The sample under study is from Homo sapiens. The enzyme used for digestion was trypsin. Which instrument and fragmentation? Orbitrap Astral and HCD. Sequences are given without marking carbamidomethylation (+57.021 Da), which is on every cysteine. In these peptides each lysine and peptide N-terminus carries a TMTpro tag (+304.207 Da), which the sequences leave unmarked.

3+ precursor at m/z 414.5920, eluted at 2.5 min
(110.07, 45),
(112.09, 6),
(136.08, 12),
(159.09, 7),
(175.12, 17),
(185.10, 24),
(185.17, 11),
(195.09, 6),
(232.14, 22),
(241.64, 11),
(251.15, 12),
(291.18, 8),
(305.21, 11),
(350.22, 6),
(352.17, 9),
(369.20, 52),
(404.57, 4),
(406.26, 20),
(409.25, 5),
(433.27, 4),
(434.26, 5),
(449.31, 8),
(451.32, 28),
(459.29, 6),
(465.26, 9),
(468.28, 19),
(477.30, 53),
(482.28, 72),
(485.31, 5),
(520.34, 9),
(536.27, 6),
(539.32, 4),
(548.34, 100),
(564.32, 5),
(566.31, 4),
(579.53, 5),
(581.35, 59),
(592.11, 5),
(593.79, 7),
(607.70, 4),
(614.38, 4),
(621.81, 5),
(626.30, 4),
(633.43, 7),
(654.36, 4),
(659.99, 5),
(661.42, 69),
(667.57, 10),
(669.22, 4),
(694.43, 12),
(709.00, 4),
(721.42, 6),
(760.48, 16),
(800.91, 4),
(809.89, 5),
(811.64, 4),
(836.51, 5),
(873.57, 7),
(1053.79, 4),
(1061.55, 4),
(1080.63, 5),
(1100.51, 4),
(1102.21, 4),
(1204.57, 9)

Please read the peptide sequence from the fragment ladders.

The precursor at m/z 414.5920, charge 3+, has a neutral mass of 1240.754 Da.

y-ion ladder, read starting at the C-terminus, from H2O plus a proton (19.018):
y1 175.12: +156.10 = R
y2 232.14: +57.02 = G
y3 369.20: +137.06 = H
y4 482.28: +113.08 = L/I
y5 581.35: +99.07 = V
y6 694.43: +113.08 = L/I
y8 836.51: +142.08 = a gap consistent with A + A
How far from the last y ion to MH+? 405.25 = T with the terminal +304.21

b ladder (N-terminus first), start = proton (1.007):
b1 406.26: +405.25 = T with the terminal +304.21
b2 477.30: +71.04 = A
b3 548.34: +71.04 = A
b4 661.42: +113.08 = L/I
b5 760.48: +99.06 = V
b6 873.57: +113.09 = L/I
Spacing between the final b ion and MH+ minus water: 350.18 = a gap that this step does not resolve

Matched to TAALVLHGR, 1240.758 Da calc. The steps do not tell L from I, so the letters chosen there are not shown by the ladders.

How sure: confident, 99%
Assigned peaks:
175.12  y1
232.14  y2
369.20  y3
185.10  y3^2
482.28  y4
241.64  y4^2
581.35  y5
291.18  y5^2
694.43  y6
836.51  y8
406.26  b1
477.30  b2
548.34  b3
661.42  b4
760.48  b5
873.57  b6
352.17  y3-17
465.26  y4-17
564.32  y5-17
459.29  b2-18
449.31  a2
520.34  a3
633.43  a4
195.09  int(HG)
251.15  int(LH)
350.22  int(VLH)
110.07  imm H
112.09  imm R-17
305.21  tag ion